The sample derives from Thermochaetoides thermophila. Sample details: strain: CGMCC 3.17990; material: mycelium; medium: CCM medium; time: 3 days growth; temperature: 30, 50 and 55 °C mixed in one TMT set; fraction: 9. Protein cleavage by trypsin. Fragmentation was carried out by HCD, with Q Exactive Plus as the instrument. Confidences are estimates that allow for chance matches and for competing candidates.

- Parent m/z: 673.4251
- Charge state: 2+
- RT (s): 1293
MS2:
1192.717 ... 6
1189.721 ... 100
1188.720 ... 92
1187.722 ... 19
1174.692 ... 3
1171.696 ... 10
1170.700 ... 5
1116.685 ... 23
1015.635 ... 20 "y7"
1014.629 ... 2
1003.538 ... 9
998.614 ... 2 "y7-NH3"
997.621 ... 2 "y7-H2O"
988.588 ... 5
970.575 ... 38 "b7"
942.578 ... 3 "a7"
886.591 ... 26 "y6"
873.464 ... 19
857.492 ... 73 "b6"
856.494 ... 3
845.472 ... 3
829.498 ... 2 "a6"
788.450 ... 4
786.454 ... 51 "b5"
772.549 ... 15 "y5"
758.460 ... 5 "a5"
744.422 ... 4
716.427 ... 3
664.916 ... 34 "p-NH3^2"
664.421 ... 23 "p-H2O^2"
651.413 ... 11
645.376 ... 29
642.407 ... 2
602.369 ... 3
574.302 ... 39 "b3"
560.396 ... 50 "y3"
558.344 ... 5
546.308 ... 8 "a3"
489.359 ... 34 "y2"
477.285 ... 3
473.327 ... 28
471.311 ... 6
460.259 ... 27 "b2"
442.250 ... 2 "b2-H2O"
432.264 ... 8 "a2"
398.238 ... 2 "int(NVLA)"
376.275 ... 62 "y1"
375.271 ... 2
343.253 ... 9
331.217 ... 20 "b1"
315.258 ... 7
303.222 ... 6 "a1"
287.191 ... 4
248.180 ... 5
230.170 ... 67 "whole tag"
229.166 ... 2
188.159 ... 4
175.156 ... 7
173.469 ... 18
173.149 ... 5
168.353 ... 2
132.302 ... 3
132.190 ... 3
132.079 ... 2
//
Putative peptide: [+229.1629]-TENVLAIK[+229.1629] - 99%
Formula: C55[13C]8H110N12[15N]2O17; Calculated mass: 1344.8382 Da; Precursor mass error: -1.9 ppm; Cleavages seen: 6 of 7; Source protein: Hydrolase-like protein (CTHT_0049390, G0SB94); Protein positions: 164-171; Protein's organism: Chaetomium thermophilum; Measured neutral mass: 1344.836 Da; Order not fixed by the main ion series: V4-L5
Probable co-eluting peptide: [+229.1629]-IQSWEPK[+229.1629], 2+, precursor 673.40. Ions: b2 471.311, y2 473.327, b3 558.344, y3 602.369, b4 744.422, y4 788.450, b5 873.464, y6 1003.538